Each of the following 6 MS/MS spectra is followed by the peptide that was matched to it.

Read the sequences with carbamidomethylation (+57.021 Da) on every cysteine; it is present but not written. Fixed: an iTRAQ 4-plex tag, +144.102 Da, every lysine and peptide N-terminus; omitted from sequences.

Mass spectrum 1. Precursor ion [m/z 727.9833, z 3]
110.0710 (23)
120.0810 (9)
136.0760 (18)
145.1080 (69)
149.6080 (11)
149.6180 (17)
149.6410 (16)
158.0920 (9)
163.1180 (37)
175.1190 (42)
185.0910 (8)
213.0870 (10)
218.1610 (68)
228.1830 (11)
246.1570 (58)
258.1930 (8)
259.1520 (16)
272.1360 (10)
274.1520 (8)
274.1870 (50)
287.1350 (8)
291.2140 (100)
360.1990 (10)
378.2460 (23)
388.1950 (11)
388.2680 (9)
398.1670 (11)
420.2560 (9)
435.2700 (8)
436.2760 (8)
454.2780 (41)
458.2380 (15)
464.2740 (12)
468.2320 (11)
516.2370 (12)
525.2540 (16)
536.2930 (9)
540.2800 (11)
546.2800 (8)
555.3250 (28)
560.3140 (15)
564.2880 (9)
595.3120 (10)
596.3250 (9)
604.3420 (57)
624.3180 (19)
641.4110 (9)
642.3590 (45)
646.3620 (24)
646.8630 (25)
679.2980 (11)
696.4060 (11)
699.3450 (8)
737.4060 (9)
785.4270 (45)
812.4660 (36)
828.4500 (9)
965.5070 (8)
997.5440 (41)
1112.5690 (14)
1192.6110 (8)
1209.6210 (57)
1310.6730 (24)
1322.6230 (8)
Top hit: NPCYVDDNCDPQTVANR
Match probability: 0.90
Competing matches: -
Mods: only the fixed ones
Share of listed intensity explained: 19%
Observed mass: 2180.928 Da
Peak identities:
110.0710 (23) [?]
120.0810 (9) [?]
136.0760 (18) [imm(Y)]
145.1080 (69) [tag ion]
149.6080 (11) [?]
149.6180 (17) [?]
149.6410 (16) [?]
158.0920 (9) [y1-17]
163.1180 (37) [?]
175.1190 (42) [y1]
185.0910 (8) [?]
213.0870 (10) [?]
218.1610 (68) [?]
228.1830 (11) [?]
246.1570 (58) [?]
258.1930 (8) [?]
259.1520 (16) [b1]
272.1360 (10) [y2-17]
274.1520 (8) [?]
274.1870 (50) [?]
287.1350 (8) [?]
291.2140 (100) [?]
360.1990 (10) [y3]
378.2460 (23) [?]
388.1950 (11) [?]
388.2680 (9) [?]
398.1670 (11) [?]
420.2560 (9) [?]
435.2700 (8) [?]
436.2760 (8) [?]
454.2780 (41) [?]
458.2380 (15) [?]
464.2740 (12) [?]
468.2320 (11) [?]
516.2370 (12) [b3]
525.2540 (16) [?]
536.2930 (9) [?]
540.2800 (11) [?]
546.2800 (8) [?]
555.3250 (28) [?]
560.3140 (15) [y5]
564.2880 (9) [?]
595.3120 (10) [?]
596.3250 (9) [?]
604.3420 (57) [?]
624.3180 (19) [?]
641.4110 (9) [?]
642.3590 (45) [?]
646.3620 (24) [?]
646.8630 (25) [?]
679.2980 (11) [b4]
696.4060 (11) [?]
699.3450 (8) [?]
737.4060 (9) [?]
785.4270 (45) [y7]
812.4660 (36) [?]
828.4500 (9) [?]
965.5070 (8) [?]
997.5440 (41) [?]
1112.5690 (14) [?]
1192.6110 (8) [?]
1209.6210 (57) [?]
1310.6730 (24) [?]
1322.6230 (8) [?]

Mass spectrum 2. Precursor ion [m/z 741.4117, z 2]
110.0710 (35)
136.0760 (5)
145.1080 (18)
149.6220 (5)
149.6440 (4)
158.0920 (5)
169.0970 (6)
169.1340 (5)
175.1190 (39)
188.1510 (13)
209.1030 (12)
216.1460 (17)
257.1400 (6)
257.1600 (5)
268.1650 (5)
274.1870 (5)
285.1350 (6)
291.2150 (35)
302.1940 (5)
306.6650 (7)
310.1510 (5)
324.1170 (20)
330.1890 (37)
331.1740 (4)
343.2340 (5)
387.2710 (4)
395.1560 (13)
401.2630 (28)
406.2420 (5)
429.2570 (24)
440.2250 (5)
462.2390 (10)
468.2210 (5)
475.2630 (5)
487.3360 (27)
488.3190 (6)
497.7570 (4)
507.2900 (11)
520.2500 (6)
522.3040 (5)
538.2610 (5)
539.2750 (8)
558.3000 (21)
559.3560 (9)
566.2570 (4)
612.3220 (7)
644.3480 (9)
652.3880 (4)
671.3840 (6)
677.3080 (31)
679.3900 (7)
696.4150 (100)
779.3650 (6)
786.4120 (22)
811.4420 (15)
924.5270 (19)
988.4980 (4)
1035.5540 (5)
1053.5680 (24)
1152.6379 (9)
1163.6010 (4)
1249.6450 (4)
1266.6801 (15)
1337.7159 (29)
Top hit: ANVELDHATLVR
Match probability: 0.99
Competing matches: -
Mods: only the fixed ones
Share of listed intensity explained: 64%
Observed mass: 1480.809 Da
Peak identities:
110.0710 (35) [imm(H)]
136.0760 (5) [?]
145.1080 (18) [tag ion]
149.6220 (5) [?]
149.6440 (4) [?]
158.0920 (5) [y1-17]
169.0970 (6) [?]
169.1340 (5) [?]
175.1190 (39) [y1]
188.1510 (13) [a1]
209.1030 (12) [int(HA)]
216.1460 (17) [b1]
257.1400 (6) [?]
257.1600 (5) [y2-17]
268.1650 (5) [?]
274.1870 (5) [y2]
285.1350 (6) [?]
291.2150 (35) [?]
302.1940 (5) [a2]
306.6650 (7) [?]
310.1510 (5) [int(HAT)]
324.1170 (20) [?]
330.1890 (37) [b2]
331.1740 (4) [?]
343.2340 (5) [?]
387.2710 (4) [y3]
395.1560 (13) [?]
401.2630 (28) [a3]
406.2420 (5) [?]
429.2570 (24) [b3]
440.2250 (5) [?]
462.2390 (10) [b7(2+)]
468.2210 (5) [?]
475.2630 (5) [?]
487.3360 (27) [?]
488.3190 (6) [y4]
497.7570 (4) [b8(2+)]
507.2900 (11) [?]
520.2500 (6) [?]
522.3040 (5) [?]
538.2610 (5) [?]
539.2750 (8) [b9-18(2+)]
558.3000 (21) [b4]
559.3560 (9) [y5]
566.2570 (4) [?]
612.3220 (7) [?]
644.3480 (9) [?]
652.3880 (4) [?]
671.3840 (6) [b5]
677.3080 (31) [?]
679.3900 (7) [y6-17]
696.4150 (100) [y6]
779.3650 (6) [?]
786.4120 (22) [b6]
811.4420 (15) [y7]
924.5270 (19) [y8]
988.4980 (4) [?]
1035.5540 (5) [y9-18]
1053.5680 (24) [y9]
1152.6379 (9) [y10]
1163.6010 (4) [?]
1249.6450 (4) [y11-17]
1266.6801 (15) [y11]
1337.7159 (29) [?]

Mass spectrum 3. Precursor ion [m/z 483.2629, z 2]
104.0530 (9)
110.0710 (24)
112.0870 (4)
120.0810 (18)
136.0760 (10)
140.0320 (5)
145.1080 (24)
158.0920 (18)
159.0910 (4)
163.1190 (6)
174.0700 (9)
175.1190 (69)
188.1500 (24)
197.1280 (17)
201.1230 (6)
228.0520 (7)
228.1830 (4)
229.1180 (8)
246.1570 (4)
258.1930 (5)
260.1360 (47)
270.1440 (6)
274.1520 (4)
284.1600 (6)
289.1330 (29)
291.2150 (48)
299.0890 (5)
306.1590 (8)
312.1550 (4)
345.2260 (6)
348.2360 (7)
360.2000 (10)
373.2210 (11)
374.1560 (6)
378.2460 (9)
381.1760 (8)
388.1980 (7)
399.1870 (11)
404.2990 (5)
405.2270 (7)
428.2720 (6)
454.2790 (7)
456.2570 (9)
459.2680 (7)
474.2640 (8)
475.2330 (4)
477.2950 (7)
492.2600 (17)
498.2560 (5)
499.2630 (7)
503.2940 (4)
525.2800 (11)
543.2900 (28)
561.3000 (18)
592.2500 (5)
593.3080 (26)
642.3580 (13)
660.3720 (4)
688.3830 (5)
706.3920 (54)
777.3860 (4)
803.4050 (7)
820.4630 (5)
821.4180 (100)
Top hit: DLTSVMR
Match probability: 0.99
Competing matches: -
Mods: only the fixed ones
Share of listed intensity explained: 48%
Observed mass: 964.511 Da
Peak identities:
104.0530 (9) [imm(M)]
110.0710 (24) [?]
112.0870 (4) [imm(R-17)]
120.0810 (18) [?]
136.0760 (10) [?]
140.0320 (5) [?]
145.1080 (24) [tag ion]
158.0920 (18) [y1-17]
159.0910 (4) [?]
163.1190 (6) [?]
174.0700 (9) [?]
175.1190 (69) [y1]
188.1500 (24) [?]
197.1280 (17) [?]
201.1230 (6) [?]
228.0520 (7) [?]
228.1830 (4) [?]
229.1180 (8) [?]
246.1570 (4) [?]
258.1930 (5) [?]
260.1360 (47) [b1]
270.1440 (6) [?]
274.1520 (4) [?]
284.1600 (6) [?]
289.1330 (29) [y2-17]
291.2150 (48) [?]
299.0890 (5) [?]
306.1590 (8) [y2]
312.1550 (4) [?]
345.2260 (6) [a2]
348.2360 (7) [?]
360.2000 (10) [?]
373.2210 (11) [b2]
374.1560 (6) [?]
378.2460 (9) [?]
381.1760 (8) [?]
388.1980 (7) [y3-17]
399.1870 (11) [?]
404.2990 (5) [?]
405.2270 (7) [y3]
428.2720 (6) [?]
454.2790 (7) [?]
456.2570 (9) [b3-18]
459.2680 (7) [?]
474.2640 (8) [b3]
475.2330 (4) [y4-17]
477.2950 (7) [?]
492.2600 (17) [y4]
498.2560 (5) [?]
499.2630 (7) [?]
503.2940 (4) [?]
525.2800 (11) [?]
543.2900 (28) [b4-18]
561.3000 (18) [b4]
592.2500 (5) [?]
593.3080 (26) [y5]
642.3580 (13) [b5-18]
660.3720 (4) [b5]
688.3830 (5) [y6-18]
706.3920 (54) [y6]
777.3860 (4) [?]
803.4050 (7) [?]
820.4630 (5) [?]
821.4180 (100) [?]

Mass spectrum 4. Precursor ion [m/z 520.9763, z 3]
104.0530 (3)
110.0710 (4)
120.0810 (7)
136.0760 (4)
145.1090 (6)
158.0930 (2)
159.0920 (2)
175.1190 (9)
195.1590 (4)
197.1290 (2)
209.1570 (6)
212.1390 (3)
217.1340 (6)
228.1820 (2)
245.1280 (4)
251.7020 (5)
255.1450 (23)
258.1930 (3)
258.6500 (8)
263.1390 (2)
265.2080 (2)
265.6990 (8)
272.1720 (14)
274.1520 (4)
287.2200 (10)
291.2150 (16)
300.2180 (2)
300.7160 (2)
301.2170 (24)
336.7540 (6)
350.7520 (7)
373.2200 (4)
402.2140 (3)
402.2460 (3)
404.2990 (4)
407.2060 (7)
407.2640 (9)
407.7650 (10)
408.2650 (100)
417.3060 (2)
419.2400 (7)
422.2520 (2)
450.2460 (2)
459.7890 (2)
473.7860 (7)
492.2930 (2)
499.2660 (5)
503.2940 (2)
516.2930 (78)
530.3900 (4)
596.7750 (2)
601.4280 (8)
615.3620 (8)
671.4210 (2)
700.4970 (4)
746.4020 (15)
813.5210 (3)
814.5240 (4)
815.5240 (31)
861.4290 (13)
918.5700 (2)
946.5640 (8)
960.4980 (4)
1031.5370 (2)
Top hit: LKAAHSYNPK
Match probability: 0.85
Competing matches: none of these (confidence 0.15)
Mods: only the fixed ones
Share of listed intensity explained: 15%
Observed mass: 1559.907 Da
Peak identities:
104.0530 (3) [?]
110.0710 (4) [imm(H)]
120.0810 (7) [?]
136.0760 (4) [imm(Y)]
145.1090 (6) [tag ion]
158.0930 (2) [?]
159.0920 (2) [?]
175.1190 (9) [?]
195.1590 (4) [?]
197.1290 (2) [?]
209.1570 (6) [?]
212.1390 (3) [?]
217.1340 (6) [?]
228.1820 (2) [?]
245.1280 (4) [?]
251.7020 (5) [?]
255.1450 (23) [?]
258.1930 (3) [b1]
258.6500 (8) [?]
263.1390 (2) [?]
265.2080 (2) [?]
265.6990 (8) [b2(2+)]
272.1720 (14) [?]
274.1520 (4) [?]
287.2200 (10) [?]
291.2150 (16) [y1]
300.2180 (2) [?]
300.7160 (2) [?]
301.2170 (24) [b3(2+)]
336.7540 (6) [?]
350.7520 (7) [?]
373.2200 (4) [?]
402.2140 (3) [?]
402.2460 (3) [?]
404.2990 (4) [?]
407.2060 (7) [?]
407.2640 (9) [?]
407.7650 (10) [?]
408.2650 (100) [?]
417.3060 (2) [?]
419.2400 (7) [?]
422.2520 (2) [?]
450.2460 (2) [?]
459.7890 (2) [?]
473.7860 (7) [?]
492.2930 (2) [?]
499.2660 (5) [?]
503.2940 (2) [?]
516.2930 (78) [?]
530.3900 (4) [b2]
596.7750 (2) [?]
601.4280 (8) [b3]
615.3620 (8) [?]
671.4210 (2) [?]
700.4970 (4) [?]
746.4020 (15) [?]
813.5210 (3) [?]
814.5240 (4) [?]
815.5240 (31) [?]
861.4290 (13) [?]
918.5700 (2) [?]
946.5640 (8) [?]
960.4980 (4) [y7]
1031.5370 (2) [y8]

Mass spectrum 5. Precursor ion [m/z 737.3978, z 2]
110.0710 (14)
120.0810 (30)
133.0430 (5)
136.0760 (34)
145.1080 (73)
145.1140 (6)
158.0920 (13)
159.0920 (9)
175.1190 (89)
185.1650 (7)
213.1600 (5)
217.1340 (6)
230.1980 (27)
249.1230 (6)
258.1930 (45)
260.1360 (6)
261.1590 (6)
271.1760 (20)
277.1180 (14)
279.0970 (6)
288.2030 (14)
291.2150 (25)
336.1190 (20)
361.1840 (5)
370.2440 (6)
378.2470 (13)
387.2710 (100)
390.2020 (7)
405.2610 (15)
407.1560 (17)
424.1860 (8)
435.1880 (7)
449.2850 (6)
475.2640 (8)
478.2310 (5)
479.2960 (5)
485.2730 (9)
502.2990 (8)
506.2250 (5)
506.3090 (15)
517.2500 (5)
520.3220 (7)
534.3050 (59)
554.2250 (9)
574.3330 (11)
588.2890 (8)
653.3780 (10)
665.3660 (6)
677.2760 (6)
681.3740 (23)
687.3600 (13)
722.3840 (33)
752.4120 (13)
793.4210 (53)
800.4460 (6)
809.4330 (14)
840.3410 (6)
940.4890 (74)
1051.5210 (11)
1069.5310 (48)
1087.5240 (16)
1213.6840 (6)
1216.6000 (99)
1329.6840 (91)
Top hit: LFEFAGYDVLR
Match probability: 0.99
Competing matches: -
Mods: only the fixed ones
Share of listed intensity explained: 78%
Observed mass: 1472.781 Da
Peak identities:
110.0710 (14) [?]
120.0810 (30) [imm(F)]
133.0430 (5) [?]
136.0760 (34) [imm(Y)]
145.1080 (73) [tag ion]
145.1140 (6) [?]
158.0920 (13) [y1-17]
159.0920 (9) [?]
175.1190 (89) [y1]
185.1650 (7) [int(VL-28)]
213.1600 (5) [int(VL)]
217.1340 (6) [?]
230.1980 (27) [a1]
249.1230 (6) [int(FE-28)]
258.1930 (45) [b1]
260.1360 (6) [?]
261.1590 (6) [?]
271.1760 (20) [y2-17]
277.1180 (14) [int(FE)]
279.0970 (6) [int(YD)]
288.2030 (14) [y2]
291.2150 (25) [?]
336.1190 (20) [int(GYD)]
361.1840 (5) [?]
370.2440 (6) [y3-17]
378.2470 (13) [?]
387.2710 (100) [y3]
390.2020 (7) [?]
405.2610 (15) [b2]
407.1560 (17) [int(AGYD)]
424.1860 (8) [int(FEF)]
435.1880 (7) [int(GYDV)]
449.2850 (6) [?]
475.2640 (8) [?]
478.2310 (5) [?]
479.2960 (5) [?]
485.2730 (9) [y4-17]
502.2990 (8) [y4]
506.2250 (5) [?]
506.3090 (15) [a3]
517.2500 (5) [?]
520.3220 (7) [?]
534.3050 (59) [b3]
554.2250 (9) [?]
574.3330 (11) [?]
588.2890 (8) [?]
653.3780 (10) [a4]
665.3660 (6) [y5]
677.2760 (6) [?]
681.3740 (23) [b4]
687.3600 (13) [?]
722.3840 (33) [y6]
752.4120 (13) [b5]
793.4210 (53) [y7]
800.4460 (6) [?]
809.4330 (14) [b6]
840.3410 (6) [?]
940.4890 (74) [y8]
1051.5210 (11) [y9-18]
1069.5310 (48) [y9]
1087.5240 (16) [b8]
1213.6840 (6) [?]
1216.6000 (99) [y10]
1329.6840 (91) [?]

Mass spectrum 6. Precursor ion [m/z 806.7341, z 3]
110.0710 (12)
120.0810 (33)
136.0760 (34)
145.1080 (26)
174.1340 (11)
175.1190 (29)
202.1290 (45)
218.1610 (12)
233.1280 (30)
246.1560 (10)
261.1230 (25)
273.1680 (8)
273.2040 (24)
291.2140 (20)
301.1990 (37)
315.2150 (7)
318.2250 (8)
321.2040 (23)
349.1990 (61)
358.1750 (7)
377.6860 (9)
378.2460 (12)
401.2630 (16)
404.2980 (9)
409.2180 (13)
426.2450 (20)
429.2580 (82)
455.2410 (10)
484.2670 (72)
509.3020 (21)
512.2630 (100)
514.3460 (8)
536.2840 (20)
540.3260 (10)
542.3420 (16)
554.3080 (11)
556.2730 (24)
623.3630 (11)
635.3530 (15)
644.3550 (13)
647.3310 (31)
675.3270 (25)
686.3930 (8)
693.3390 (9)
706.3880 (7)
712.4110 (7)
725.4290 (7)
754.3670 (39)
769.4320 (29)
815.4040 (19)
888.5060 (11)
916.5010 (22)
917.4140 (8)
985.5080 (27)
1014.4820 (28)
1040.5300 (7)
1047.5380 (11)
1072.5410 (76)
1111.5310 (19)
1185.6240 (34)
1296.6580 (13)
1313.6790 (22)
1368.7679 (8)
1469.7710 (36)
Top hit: QGPLTAGFMPYPPYPACPPGR
Match probability: 0.99
Competing matches: -
Mods: only the fixed ones
Share of listed intensity explained: 27%
Observed mass: 2417.180 Da
Peak identities:
110.0710 (12) [?]
120.0810 (33) [imm(F)]
136.0760 (34) [imm(Y)]
145.1080 (26) [tag ion]
174.1340 (11) [?]
175.1190 (29) [y1]
202.1290 (45) [?]
218.1610 (12) [?]
233.1280 (30) [?]
246.1560 (10) [?]
261.1230 (25) [?]
273.1680 (8) [b1]
273.2040 (24) [?]
291.2140 (20) [?]
301.1990 (37) [?]
315.2150 (7) [?]
318.2250 (8) [?]
321.2040 (23) [?]
349.1990 (61) [?]
358.1750 (7) [int(PYP)]
377.6860 (9) [y7(2+)]
378.2460 (12) [?]
401.2630 (16) [?]
404.2980 (9) [?]
409.2180 (13) [y4-17]
426.2450 (20) [y4]
429.2580 (82) [?]
455.2410 (10) [?]
484.2670 (72) [?]
509.3020 (21) [?]
512.2630 (100) [?]
514.3460 (8) [?]
536.2840 (20) [?]
540.3260 (10) [b4]
542.3420 (16) [?]
554.3080 (11) [?]
556.2730 (24) [y10(2+)]
623.3630 (11) [b5-18]
635.3530 (15) [?]
644.3550 (13) [?]
647.3310 (31) [?]
675.3270 (25) [?]
686.3930 (8) [?]
693.3390 (9) [?]
706.3880 (7) [?]
712.4110 (7) [b6]
725.4290 (7) [?]
754.3670 (39) [y7]
769.4320 (29) [b7]
815.4040 (19) [?]
888.5060 (11) [a8]
916.5010 (22) [b8]
917.4140 (8) [?]
985.5080 (27) [?]
1014.4820 (28) [y9]
1040.5300 (7) [?]
1047.5380 (11) [b9]
1072.5410 (76) [?]
1111.5310 (19) [y10]
1185.6240 (34) [?]
1296.6580 (13) [?]
1313.6790 (22) [?]
1368.7679 (8) [?]
1469.7710 (36) [?]

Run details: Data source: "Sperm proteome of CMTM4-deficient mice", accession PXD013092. Sample from Mus musculus. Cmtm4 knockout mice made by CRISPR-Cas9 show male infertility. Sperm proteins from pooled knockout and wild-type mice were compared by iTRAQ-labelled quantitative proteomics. The digestion used trypsin. Instrument: Q Exactive.